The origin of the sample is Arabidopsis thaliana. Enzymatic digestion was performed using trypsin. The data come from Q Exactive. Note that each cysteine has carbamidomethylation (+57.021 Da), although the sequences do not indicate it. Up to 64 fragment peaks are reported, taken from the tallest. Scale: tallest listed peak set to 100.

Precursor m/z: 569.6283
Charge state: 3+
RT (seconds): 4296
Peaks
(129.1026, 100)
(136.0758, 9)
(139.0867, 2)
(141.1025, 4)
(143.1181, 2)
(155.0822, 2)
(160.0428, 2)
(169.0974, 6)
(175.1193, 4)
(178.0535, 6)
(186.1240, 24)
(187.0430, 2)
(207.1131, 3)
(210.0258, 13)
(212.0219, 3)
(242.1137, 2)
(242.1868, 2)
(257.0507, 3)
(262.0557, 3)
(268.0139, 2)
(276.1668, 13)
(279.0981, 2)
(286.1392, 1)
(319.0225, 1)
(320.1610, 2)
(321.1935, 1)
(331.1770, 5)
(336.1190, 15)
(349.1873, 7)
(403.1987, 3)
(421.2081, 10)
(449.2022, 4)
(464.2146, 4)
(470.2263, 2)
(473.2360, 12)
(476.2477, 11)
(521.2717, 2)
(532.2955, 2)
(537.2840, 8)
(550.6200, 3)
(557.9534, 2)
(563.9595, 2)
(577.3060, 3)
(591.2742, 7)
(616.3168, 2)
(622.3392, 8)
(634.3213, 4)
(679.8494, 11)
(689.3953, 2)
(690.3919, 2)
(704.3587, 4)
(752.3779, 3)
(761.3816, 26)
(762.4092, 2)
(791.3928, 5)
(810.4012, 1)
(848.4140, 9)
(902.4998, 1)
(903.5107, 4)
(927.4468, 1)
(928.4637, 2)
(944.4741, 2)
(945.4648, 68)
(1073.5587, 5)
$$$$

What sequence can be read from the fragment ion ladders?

Neutral mass 1705.863 Da (precursor m/z 569.6283, 3+).

y ladder as read from the C-terminus, with water plus a proton (19.018) as the base:
y1 175.1193: +156.1015 = R
y2 276.1668: +101.0475 = T
y4 476.2477: +200.0809 = maybe A + E; order not shown
y5 591.2742: +115.0265 = D
y6 704.3587: +113.0845 = L/I
y7 791.3928: +87.0341 = S
y8 848.4140: +57.0212 = G
y9 945.4648: +97.0508 = P
y10 1073.5587: +128.0939 = K
Difference between MH+ and the last y ion: 633.31 = a stretch of undetermined residues

From the N-terminus, the b series, with one proton (1.007) as its origin:
b2 186.1240: +185.1167 = maybe G + K; order not shown
b3 349.1873: +163.0633 = Y
b4 464.2146: +115.0273 = D
b6 634.3213: +170.1067 = maybe A + V, or G + L/I; order not shown
b7 762.4092: +128.0879 = K

Partial sequence: <185.1167>YD<170.1067>KPGSLD<200.0809>TR. Read L as L or I.

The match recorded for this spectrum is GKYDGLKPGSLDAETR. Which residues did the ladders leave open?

Gap 185.1167 -> GK (185.116)
Gap 170.1067 -> GL (170.106)
Gap 200.0809 -> AE (200.080)
The peptide's calculated mass is 1705.864 Da.

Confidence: 0.99
Ion assignments: 175.1193 y1, 276.1668 y2, 476.2477 y4, 591.2742 y5, 704.3587 y6, 791.3928 y7, 848.4140 y8, 945.4648 y9, 473.2360 y9²⁺, 1073.5587 y10, 537.2840 y10²⁺, 622.3392 y12²⁺, 679.8494 y13²⁺, 761.3816 y14²⁺, 550.6200 y15³⁺, 186.1240 b2, 349.1873 b3, 464.2146 b4, 634.3213 b6, 762.4092 b7, 616.3168 b12²⁺, 927.4468 y9-H2O, 752.3779 y14-H2O²⁺, 169.0974 b2-NH3, 331.1770 b3-H2O, 321.1935 a3, 563.9595 precursor-NH3³⁺, 155.0822 int PG, 242.1137 int PGS, 242.1868 int LK, 279.0981 int YD, 286.1392 int DGL, 336.1190 int YDG, 449.2022 int YDGL, 470.2263 int PGSLD, 136.0758 immonium Y